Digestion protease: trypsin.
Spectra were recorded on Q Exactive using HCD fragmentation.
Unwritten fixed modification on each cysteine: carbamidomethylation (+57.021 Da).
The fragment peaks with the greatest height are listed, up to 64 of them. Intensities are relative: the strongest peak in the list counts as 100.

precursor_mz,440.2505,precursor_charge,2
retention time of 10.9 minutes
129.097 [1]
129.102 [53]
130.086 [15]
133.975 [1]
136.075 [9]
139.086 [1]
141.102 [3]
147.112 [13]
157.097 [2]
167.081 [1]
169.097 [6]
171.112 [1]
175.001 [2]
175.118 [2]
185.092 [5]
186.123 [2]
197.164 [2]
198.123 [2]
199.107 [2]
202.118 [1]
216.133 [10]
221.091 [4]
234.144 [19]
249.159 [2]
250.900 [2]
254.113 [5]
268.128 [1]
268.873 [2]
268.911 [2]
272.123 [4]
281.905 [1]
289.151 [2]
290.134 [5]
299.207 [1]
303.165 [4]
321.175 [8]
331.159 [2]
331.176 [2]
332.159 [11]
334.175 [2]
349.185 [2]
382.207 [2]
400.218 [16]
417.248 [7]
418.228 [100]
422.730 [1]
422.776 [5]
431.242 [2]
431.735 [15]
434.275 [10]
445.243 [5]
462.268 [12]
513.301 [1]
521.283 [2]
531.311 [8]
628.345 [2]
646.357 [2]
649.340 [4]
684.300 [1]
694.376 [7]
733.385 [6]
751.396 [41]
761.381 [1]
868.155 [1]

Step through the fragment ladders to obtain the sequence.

For precursor m/z 440.2505 and charge 2+: neutral mass 878.486 Da.

The y ladder begins at 19.018 (water plus a proton) and is read from the C-terminus:
y1 147.112: +128.094 = K
y2 234.144: +87.032 = S
y3 321.175: +87.031 = S
y4 418.228: +97.053 = P
y5 531.311: +113.083 = L/I
y6 694.376: +163.065 = Y
y7 751.396: +57.020 = G
From the final y ion to the whole peptide (MH+): 128.10 = K

b ladder from the N-terminus, baseline proton = 1.007:
b2 186.123: +185.116 = possibly G + K
b3 349.185: +163.062 = Y
b4 462.268: +113.083 = L/I
b6 646.357: +184.089 = possibly P + S
b7 733.385: +87.028 = S
Last b ion to whole peptide (MH+, less water): 128.10 = K

The sequence assigned to this spectrum is KGYIPSSK, and its computed mass is 878.486 Da. The mass differences alone cannot distinguish L from I.

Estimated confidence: almost certain, 99%
Marked peaks: [(418.23, "y4"), (129.10, "y1-18"), (751.40, "y7"), (234.14, "y2"), (400.22, "y4-18"), (130.09, "y1-17"), (431.74, "precursor-17(2+)"), (147.11, "y1"), (462.27, "b4"), (332.16, "b3-17"), (434.28, "a4"), (216.13, "y2-18"), (136.08, "imm(Y)"), (531.31, "y5"), (321.18, "y3"), (694.38, "y6"), (169.10, "b2-17"), (733.39, "b7"), (254.11, "internal PSS-18"), (445.24, "b4-17"), (185.09, "internal PS"), (221.09, "internal GY"), (303.17, "y3-18"), (272.12, "internal PSS"), (157.10, "internal PS-28"), (331.18, "b3-18"), (349.19, "b3"), (646.36, "b6"), (334.18, "internal GYI"), (186.12, "b2"), (628.35, "b6-18"), (431.24, "precursor-18(2+)"), (167.08, "internal PS-18"), (513.30, "y5-18")]